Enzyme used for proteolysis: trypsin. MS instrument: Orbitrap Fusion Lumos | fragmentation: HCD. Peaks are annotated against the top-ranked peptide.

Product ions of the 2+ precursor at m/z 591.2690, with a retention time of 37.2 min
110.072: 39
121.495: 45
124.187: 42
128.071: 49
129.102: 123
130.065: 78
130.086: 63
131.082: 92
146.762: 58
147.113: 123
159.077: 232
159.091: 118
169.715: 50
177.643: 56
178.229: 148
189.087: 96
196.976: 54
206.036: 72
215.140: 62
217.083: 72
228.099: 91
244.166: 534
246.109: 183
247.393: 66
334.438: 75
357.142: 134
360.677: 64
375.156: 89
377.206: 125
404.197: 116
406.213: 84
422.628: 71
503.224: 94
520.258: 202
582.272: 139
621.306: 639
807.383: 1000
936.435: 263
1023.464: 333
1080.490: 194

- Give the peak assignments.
  y1 (147.113), y3 (406.213), y4 (520.258), y5 (621.306), y6 (807.383), y6++ (404.197), y7 (936.435), y8 (1023.464), y9 (1080.490), b2 (159.077), b3 (246.109), b4 (375.156), y1-H2O (129.102), y1-NH3 (130.086), y4-NH3 (503.224), b3-H2O (228.099), b4-H2O (357.142), a2 (131.082), precursor-H2O++ (582.272), internal-SE-CO (189.087), internal-SE (217.083), W immonium (159.091)

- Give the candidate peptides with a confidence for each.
  TGSEWTNC[Carbamidomethyl]VK
Match confidence: 0.99

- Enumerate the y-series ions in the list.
  y1, y3, y4, y5, y6, y7, y8 and y9.

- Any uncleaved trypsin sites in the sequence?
  No missed cleavages.

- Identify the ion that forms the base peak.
  What appears at m/z 807.383 is y6, namely the last 6 residues (WTNCVK), charge 1+.